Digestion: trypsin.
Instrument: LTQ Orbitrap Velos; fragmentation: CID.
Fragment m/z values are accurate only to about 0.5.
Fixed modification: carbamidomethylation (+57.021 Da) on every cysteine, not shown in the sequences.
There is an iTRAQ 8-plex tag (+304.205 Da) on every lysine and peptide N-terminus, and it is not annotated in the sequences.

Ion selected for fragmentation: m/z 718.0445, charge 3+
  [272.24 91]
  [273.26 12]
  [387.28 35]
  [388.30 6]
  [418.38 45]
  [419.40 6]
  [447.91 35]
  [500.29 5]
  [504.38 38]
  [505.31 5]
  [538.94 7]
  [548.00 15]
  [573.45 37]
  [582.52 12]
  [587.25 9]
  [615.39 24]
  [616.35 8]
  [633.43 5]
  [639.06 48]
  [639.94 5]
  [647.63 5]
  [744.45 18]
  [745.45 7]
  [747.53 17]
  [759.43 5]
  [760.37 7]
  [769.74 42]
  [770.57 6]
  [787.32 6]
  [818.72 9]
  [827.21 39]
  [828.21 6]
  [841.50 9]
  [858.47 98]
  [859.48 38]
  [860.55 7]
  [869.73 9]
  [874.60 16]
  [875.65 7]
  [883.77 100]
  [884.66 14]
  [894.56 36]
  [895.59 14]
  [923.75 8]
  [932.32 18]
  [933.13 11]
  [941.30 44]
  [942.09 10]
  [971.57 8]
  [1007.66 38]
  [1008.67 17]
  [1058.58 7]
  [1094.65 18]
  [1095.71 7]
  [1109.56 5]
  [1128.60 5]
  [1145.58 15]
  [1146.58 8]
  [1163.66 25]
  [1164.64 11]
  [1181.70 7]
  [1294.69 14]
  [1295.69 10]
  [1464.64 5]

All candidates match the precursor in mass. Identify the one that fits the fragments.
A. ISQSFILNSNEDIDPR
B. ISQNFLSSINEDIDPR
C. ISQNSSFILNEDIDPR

Select B (ISQNFLSSINEDIDPR).

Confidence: 0.99
Ions assigned:
- 272.24: y2
- 387.28: y3
- 388.30: y3 13C
- 418.38: b1
- 419.40: b1 13C
- 447.91: b5^2
- 500.29: y4
- 504.38: b6^2
- 548.00: b7^2
- 573.45: y10^2
- 582.52: b8-18^2
- 615.39: y5
- 616.35: y5 13C
- 633.43: b3
- 639.06: b9-18^2
- 744.45: y6
- 745.45: y6 13C
- 747.53: b4
- 769.74: b11^2
- 827.21: b12^2
- 841.50: y7-17
- 858.47: y7
- 859.48: y7 13C
- 874.60: b13-18^2
- 883.77: b13^2
- 894.56: b5
- 895.59: b5 13C
- 932.32: b14-18^2
- 941.30: b14^2
- 971.57: y8
- 1007.66: b6
- 1008.67: b6 13C
- 1058.58: y9
- 1094.65: b7
- 1095.71: b7 13C
- 1128.60: y10-17
- 1145.58: y10
- 1146.58: y10 13C
- 1163.66: b8-18
- 1164.64: b8-18 13C
- 1181.70: b8
- 1294.69: b9
- 1295.69: b9 13C